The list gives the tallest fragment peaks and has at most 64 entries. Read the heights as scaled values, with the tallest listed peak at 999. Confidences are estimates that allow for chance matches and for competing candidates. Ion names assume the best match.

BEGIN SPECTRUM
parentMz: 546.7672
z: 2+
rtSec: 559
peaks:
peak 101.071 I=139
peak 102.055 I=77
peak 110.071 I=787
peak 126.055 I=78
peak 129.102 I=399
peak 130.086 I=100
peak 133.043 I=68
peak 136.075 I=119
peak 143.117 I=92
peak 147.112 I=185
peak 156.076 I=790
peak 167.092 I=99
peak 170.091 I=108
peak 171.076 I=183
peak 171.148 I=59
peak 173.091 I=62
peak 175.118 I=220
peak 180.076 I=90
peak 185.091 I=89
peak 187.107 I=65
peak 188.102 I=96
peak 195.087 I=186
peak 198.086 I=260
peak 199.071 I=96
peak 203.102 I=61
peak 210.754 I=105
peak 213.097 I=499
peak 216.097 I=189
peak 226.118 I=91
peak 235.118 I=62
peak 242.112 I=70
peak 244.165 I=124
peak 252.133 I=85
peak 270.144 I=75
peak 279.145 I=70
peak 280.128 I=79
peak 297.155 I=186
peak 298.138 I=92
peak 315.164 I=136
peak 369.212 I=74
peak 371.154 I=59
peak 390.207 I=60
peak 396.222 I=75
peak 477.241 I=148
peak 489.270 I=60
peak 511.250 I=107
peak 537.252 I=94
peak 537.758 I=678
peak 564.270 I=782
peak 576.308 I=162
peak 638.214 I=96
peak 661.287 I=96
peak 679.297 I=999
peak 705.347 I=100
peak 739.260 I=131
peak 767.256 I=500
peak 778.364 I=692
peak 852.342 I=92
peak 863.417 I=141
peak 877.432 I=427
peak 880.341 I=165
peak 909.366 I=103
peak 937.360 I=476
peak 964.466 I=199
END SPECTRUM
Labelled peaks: y1 175.118, y3 390.207, y4 477.241, y5 564.270, y6 679.297, y7 778.364, y8 877.432, y9 964.466, b2 216.097, b3 315.164, y6-H2O 661.287, b2-H2O 198.086, b2-NH3 199.071, b3-H2O 297.155, b3-NH3 298.138, b4-H2O 396.222, b5-H2O 511.250, a1 101.071, a2 188.102, p-H2O++ 537.758, int SV 187.107
ID: QSVVDSSSQR
Match probability: 99%
Mods: none; Monoisotopic mass: 1091.5207 Da; Error: -0.8 ppm; Share of listed intensity explained: 45%; Bond coverage: 8 of 9; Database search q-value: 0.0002; Source protein: Coiled-coil domain-containing protein 22 homolog (LOC116292606, A0A6P8HHD1); Protein positions: 416-425

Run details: Sample: Actinia fragacea. Experimental condition: extract: SDT buffer protein extract, trypsin digest. Enzyme used for proteolysis: trypsin. Acquired on Q Exactive HF.